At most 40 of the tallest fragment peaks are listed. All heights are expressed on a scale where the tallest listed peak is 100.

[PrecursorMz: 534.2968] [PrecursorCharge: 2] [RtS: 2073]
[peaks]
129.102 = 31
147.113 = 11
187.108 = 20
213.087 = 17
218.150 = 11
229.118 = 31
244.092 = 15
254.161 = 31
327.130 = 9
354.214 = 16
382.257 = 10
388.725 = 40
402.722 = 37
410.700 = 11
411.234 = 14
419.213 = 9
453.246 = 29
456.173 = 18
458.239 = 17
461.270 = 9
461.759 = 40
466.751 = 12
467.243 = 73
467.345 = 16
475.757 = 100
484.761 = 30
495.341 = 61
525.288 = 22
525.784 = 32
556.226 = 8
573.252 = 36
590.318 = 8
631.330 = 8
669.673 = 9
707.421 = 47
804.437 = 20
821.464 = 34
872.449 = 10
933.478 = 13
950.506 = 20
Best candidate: RPKLPDNEV (99%)
PTMs: none | Theoretical neutral mass: 1066.5771 Da | Error: +1.8 ppm | Matched intensity: 70% | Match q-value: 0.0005 | Species: Homo sapiens | Order not shown by the fragments: R1-P2, P5-D6
Fragment annotation:
internal-PD 213.087
y2-H2O 229.118
internal-NE 244.092
b2 254.161
internal-PDN 327.130
b6^2 354.214
b3 382.257
b7-NH3^2 402.722
b7^2 411.234
internal-PDNE 456.173
b8-H2O^2 466.751
b8-NH3^2 467.243
a4 467.345
b8^2 475.757
b4 495.341
parent-H2O^2 525.288
parent-NH3^2 525.784
y5-NH3 556.226
y5 573.252
b6 707.421
b7-NH3 804.437
b7 821.464
b8-NH3 933.478
b8 950.506

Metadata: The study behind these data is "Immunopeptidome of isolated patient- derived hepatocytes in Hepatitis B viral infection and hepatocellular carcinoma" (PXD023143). In terms of species, the sample is from Homo sapiens. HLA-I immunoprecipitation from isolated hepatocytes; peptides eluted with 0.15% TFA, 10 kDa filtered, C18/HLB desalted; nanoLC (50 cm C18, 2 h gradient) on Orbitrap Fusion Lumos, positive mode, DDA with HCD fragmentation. Sample conditions: extract: HLA-I bound peptides (immunoprecipitation). The peptides went into the measurement without being digested by a protease. Mass spectrometer: Orbitrap Fusion Lumos. Fragmentation method: HCD.